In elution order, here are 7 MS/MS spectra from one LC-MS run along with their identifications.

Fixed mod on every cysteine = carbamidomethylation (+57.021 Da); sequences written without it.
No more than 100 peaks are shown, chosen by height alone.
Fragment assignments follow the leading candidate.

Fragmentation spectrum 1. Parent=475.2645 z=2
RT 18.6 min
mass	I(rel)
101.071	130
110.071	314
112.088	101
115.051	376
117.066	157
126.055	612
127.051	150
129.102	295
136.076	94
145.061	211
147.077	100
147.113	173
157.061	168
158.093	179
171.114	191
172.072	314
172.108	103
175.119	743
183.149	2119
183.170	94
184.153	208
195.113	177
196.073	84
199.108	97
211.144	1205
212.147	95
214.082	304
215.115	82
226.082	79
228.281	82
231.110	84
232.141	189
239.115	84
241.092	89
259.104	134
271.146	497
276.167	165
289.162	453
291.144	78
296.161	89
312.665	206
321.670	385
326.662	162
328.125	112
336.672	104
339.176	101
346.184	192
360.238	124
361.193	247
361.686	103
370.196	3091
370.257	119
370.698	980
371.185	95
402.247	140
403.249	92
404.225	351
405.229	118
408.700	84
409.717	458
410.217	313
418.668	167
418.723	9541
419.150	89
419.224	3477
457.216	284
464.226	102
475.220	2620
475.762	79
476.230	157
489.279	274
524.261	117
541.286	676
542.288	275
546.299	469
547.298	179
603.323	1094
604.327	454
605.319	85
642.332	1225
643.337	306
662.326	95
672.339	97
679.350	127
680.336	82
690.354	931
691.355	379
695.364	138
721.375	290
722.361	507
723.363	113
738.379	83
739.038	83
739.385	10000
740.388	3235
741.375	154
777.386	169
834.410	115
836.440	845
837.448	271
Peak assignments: y1 175.119, y2 276.167, y3 404.225, y4 541.286, y4++ 271.146, y5 642.332, y5++ 321.670, y6 739.385, y6++ 370.196, y7 836.440, y7++ 418.723, b2 211.144, b5 546.299, y1-NH3 158.093, y4-NH3 524.261, y5-H2O++ 312.665, y6-H2O 721.375, y6-NH3 722.361, y6-H2O++ 361.193, y6-NH3++ 361.686, y7-H2O++ 409.717, a2 183.149, internal-PT-CO 171.114, internal-PP 195.113, internal-PT 199.108, internal-TH 239.115, internal-PPT 296.161, internal-PTHQ 464.226, internal-PPTHQT 662.326, imm Q 101.071, imm H 110.071, imm R-NH3 112.088, a2 isotope 184.153, b2 isotope 212.147, y6++ isotope 370.698, y3 isotope 405.229, y7-H2O++ isotope 410.217, y7++ isotope 419.224, y4 isotope 542.288, b5 isotope 547.298, y5 isotope 643.337, y6-NH3 isotope 723.363, y6 isotope 740.388, y7 isotope 837.448
Leading candidate: IPPTHQTR
Posterior probability: 0.99
Explained intensity: 77%
Stretches of unproven order: none

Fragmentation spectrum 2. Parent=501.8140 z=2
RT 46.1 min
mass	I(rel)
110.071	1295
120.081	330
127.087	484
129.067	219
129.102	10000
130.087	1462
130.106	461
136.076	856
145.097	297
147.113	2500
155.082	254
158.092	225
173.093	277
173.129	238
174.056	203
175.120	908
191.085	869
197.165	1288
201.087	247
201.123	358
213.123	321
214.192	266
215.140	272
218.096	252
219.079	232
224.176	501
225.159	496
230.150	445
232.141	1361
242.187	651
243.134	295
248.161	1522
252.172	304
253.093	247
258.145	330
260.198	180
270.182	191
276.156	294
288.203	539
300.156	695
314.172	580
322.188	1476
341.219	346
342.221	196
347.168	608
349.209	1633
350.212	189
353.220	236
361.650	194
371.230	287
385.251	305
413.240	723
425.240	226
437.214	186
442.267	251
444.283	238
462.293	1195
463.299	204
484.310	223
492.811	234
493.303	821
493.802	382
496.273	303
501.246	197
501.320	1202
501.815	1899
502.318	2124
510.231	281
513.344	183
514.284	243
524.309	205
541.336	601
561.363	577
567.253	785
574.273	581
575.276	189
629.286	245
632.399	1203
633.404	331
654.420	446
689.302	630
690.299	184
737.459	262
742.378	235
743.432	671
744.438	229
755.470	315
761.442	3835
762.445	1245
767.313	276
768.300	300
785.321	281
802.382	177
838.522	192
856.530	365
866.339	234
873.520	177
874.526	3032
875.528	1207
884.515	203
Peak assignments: y1 147.113, y2 248.161, y3 349.209, y4 462.293, y5 561.363, y6 632.399, y7 761.442, y8 874.526, b2 242.187, b3 371.230, b4 442.267, b5 541.336, b6 654.420, b7 755.470, y1-H2O 129.102, y1-NH3 130.087, y2-H2O 230.150, y4-H2O 444.283, y7-H2O 743.432, b2-H2O 224.176, b2-NH3 225.159, b3-H2O 353.220, b4-NH3 425.240, b4-NH3++ 213.123, b5-NH3 524.309, b7-H2O 737.459, a2 214.192, a5 513.344, precursor-H2O++ 492.811, precursor-NH3++ 493.303, precursor++ 501.815, internal-EA-CO 173.093, internal-EA 201.087, internal-LT 215.140, internal-LE 243.134, internal-EAV 300.156, internal-LEA 314.172, internal-LEAV 413.240, y1-H2O isotope 130.106, y3 isotope 350.212, y4 isotope 463.299, precursor-NH3++ isotope 493.802, precursor++ isotope 502.318, y6 isotope 633.404, y7-H2O isotope 744.438, y7 isotope 762.445, y8 isotope 875.528
Leading candidate: KLEAVLTTK
Posterior probability: 0.99
Explained intensity: 67%
Stretches of unproven order: none

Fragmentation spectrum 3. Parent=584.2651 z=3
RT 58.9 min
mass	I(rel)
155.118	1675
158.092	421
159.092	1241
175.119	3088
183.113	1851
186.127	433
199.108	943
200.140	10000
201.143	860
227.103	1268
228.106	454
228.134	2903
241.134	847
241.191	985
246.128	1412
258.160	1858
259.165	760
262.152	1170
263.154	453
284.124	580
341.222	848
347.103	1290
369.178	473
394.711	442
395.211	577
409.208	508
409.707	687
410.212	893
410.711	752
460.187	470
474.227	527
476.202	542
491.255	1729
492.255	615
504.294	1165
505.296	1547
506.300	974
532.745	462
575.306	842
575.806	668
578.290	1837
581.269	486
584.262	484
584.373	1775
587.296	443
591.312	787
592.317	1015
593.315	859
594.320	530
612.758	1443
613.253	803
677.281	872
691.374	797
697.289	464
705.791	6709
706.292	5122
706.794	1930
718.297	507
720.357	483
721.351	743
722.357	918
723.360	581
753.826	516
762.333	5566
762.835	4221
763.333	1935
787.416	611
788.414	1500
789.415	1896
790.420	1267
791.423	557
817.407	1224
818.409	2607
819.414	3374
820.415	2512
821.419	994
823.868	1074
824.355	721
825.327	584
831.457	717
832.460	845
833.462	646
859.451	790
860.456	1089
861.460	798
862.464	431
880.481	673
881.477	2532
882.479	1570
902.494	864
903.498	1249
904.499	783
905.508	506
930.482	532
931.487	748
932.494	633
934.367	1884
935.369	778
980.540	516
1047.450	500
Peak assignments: y1 175.119, y3 491.255, y3++ 246.128, y7++ 476.202, y8++ 532.745, y9++ 612.758, y10++ 677.281, y11++ 705.791, y12++ 762.333, b2 228.134, b3 341.222, y1-NH3 158.092, y3-NH3 474.227, y5-NH3 718.297, y7-NH3 934.367, y8-NH3 1047.450, y12-NH3++ 753.826, a2 200.140, internal-GEC 347.103, internal-IGEC 460.187, a2 isotope 201.143, y3 isotope 492.255, y11++ isotope 706.292, y11++ 2nd isotope 706.794, y12++ isotope 762.835, y12++ 2nd isotope 763.333, y7-NH3 isotope 935.369
Leading candidate: NLIGECISEEDCRR
Posterior probability: 0.99
Explained intensity: 44%
Stretches of unproven order: N1-L2, S8-D11, C12-R13

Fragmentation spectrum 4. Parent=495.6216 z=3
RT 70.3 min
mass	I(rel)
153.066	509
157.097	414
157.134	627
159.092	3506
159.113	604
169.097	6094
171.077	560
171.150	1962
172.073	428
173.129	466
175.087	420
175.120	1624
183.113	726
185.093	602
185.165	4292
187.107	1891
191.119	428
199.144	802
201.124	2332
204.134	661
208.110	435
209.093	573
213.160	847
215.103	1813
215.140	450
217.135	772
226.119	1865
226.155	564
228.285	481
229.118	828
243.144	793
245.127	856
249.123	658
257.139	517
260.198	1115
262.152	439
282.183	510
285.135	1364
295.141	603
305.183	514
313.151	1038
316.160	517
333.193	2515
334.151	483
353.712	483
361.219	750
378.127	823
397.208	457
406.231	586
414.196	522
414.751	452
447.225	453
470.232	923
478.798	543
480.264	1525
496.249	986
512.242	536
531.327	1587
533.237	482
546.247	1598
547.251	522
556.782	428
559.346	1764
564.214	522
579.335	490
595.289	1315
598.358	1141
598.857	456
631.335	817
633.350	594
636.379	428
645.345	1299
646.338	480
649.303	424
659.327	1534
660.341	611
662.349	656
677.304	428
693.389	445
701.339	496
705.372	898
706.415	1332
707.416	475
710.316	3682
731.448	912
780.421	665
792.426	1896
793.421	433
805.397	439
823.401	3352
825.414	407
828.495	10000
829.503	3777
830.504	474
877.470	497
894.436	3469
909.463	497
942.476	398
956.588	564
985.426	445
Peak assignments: y1 175.120, y2 262.152, y3 361.219, y5 531.327, y7 731.448, y8 828.495, y8++ 414.751, y9 956.588, y9++ 478.798, y11++ 579.335, y13++ 693.389, b2 215.103, y2-NH3 245.127, b4-H2O 397.208, b5-NH3 512.242, a2 187.107, y8 isotope 829.503, y8 2nd isotope 830.504
Leading candidate: VDLSNKPSLGLVSR
Posterior probability: 0.99
Explained intensity: 25%
Stretches of unproven order: S4-N5, S8-L9, G10-L11

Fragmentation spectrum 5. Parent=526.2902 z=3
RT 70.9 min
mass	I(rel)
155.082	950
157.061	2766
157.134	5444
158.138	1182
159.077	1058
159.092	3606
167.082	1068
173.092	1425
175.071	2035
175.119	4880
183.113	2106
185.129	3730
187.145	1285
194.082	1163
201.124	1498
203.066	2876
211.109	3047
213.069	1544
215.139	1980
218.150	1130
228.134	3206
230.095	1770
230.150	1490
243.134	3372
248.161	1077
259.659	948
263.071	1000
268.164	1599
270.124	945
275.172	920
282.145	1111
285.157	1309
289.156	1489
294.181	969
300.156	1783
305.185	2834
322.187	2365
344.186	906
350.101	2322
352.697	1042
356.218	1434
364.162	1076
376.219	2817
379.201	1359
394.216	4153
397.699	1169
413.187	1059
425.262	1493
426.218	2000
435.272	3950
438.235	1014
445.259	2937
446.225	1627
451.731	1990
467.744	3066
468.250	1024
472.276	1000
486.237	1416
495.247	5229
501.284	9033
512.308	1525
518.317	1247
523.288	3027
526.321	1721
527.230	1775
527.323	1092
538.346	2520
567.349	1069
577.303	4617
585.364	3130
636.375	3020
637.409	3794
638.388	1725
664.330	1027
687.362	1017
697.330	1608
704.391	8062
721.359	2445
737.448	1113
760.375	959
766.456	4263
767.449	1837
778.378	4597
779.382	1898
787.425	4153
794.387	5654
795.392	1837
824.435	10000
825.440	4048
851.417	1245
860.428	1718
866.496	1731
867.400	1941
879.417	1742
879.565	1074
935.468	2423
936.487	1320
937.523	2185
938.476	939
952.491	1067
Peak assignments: y3 379.201, y5 577.303, y5++ 289.156, y6 664.330, y7 721.359, y8 778.378, y9 879.417, b2 230.150, b4 472.276, b5 585.364, y8-H2O 760.375, b5-H2O 567.349, y8 isotope 779.382
Leading candidate: TKLELLTGGSPTTMK
Posterior probability: 0.90
Explained intensity: 12%
Stretches of unproven order: T1-K2, L3-E4, P11-T12, T13-K15
Probably co-isolated: VQGMLFAGTK/2 at m/z 526.28, with b2 228.134, y2 248.161, b3 285.157, y3 305.185, y4 376.219, y5 523.288, y6 636.375, y8 824.435, y9 952.491

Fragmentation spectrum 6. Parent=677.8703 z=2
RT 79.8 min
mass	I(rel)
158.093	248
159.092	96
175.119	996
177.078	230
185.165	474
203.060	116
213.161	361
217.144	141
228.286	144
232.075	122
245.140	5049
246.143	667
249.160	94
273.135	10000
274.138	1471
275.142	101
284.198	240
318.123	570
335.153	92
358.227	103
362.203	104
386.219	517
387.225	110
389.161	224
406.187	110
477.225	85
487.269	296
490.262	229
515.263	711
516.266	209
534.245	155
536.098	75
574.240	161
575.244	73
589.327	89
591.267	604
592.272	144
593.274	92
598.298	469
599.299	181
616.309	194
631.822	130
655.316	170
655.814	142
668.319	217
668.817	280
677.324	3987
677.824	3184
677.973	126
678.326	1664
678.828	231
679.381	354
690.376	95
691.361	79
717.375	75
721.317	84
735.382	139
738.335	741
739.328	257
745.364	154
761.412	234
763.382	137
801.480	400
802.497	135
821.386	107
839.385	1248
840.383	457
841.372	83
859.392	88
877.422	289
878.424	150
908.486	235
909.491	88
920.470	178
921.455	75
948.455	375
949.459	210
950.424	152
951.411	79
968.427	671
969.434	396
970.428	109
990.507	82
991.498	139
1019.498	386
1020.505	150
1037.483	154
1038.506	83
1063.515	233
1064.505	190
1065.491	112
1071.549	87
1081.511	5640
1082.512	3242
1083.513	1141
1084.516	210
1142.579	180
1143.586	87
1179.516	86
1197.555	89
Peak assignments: y3 362.203, y5 490.262, y6 589.327, y7 690.376, y8 761.412, y9 908.486, y10 1071.549, y11 1142.579, b2 213.161, b3 284.198, a2 185.165, y9 isotope 909.491, y11 isotope 1143.586
Leading candidate: VIAYFATVGASQK
Posterior probability: 0.90
Explained intensity: 4%
Stretches of unproven order: V1-I2, G9-A10, S11-K13

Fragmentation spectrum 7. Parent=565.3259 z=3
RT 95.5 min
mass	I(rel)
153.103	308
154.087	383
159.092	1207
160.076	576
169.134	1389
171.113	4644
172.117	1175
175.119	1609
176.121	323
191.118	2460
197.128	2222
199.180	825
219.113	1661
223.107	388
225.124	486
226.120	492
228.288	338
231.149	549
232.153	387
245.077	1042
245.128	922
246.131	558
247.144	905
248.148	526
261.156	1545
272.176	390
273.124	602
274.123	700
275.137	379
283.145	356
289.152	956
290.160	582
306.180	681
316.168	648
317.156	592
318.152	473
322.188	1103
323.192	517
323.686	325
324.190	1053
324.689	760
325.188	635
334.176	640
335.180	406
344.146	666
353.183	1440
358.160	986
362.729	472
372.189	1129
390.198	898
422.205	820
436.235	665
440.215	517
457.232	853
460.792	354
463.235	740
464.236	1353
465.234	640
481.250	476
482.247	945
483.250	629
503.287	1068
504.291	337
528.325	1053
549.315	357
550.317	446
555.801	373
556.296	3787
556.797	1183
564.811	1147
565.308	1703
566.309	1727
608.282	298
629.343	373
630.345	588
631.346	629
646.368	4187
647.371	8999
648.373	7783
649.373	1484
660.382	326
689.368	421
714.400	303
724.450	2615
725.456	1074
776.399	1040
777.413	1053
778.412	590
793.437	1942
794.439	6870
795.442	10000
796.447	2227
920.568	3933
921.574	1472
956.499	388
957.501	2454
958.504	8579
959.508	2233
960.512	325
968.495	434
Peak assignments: y1 175.119, y4 528.325, y6 724.450, y6++ 362.729, y8 920.568, y8++ 460.792, b2 219.113, a2 191.118, y1 isotope 176.121, y6 isotope 725.456, y8 isotope 921.574
Leading candidate: AFVDELVPVPVPQKR
Posterior probability: 0.90
Explained intensity: 12%
Stretches of unproven order: A1-F2, V3-V7, P8-V9, P10-V11, P12-K14

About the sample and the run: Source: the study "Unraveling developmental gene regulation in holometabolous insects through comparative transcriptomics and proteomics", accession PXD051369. The sample under study is from Bombyx mori. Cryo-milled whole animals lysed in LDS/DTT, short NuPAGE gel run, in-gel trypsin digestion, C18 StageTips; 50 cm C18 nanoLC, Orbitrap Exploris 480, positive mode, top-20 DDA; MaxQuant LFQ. Recorded for this sample: material: whole animal; time: egg, freshly laid (white); stage: egg. The proteins had been digested by trypsin. Acquisition: HCD on Orbitrap Exploris 480.